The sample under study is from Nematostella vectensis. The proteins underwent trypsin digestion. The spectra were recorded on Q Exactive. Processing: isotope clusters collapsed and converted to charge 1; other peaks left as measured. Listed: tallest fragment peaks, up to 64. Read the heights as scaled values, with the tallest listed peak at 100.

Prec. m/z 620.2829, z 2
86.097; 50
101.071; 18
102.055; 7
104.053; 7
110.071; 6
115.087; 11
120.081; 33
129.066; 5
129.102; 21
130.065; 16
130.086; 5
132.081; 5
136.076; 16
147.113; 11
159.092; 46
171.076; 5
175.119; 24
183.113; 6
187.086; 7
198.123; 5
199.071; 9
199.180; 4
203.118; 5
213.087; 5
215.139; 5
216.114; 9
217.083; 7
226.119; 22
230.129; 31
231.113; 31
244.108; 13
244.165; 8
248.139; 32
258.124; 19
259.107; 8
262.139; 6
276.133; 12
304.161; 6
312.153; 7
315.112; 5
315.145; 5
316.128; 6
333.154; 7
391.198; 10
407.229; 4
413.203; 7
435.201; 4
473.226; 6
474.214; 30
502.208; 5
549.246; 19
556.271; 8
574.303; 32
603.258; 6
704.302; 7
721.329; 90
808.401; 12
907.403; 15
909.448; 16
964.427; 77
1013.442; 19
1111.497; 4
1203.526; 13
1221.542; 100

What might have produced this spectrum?
QFGWTANMER 99%

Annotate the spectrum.
y1 175.119, y2 304.161, y3 435.201, y4 549.246, y6 721.329, y7 907.403, y8 964.427, y9 1111.497, b2 276.133, b3 333.154, y6-NH3 704.302, b2-H2O 258.124, b2-NH3 259.107, b3-H2O 315.145, b3-NH3 316.128, b4-NH3 502.208, b5-NH3 603.258, a1 101.071, a2 248.139, internal GW-CO 216.114, internal GW 244.108, imm(E) 102.055, imm(M) 104.053, imm(F) 120.081, imm(W) 159.092

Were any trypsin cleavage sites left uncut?
No missed sites.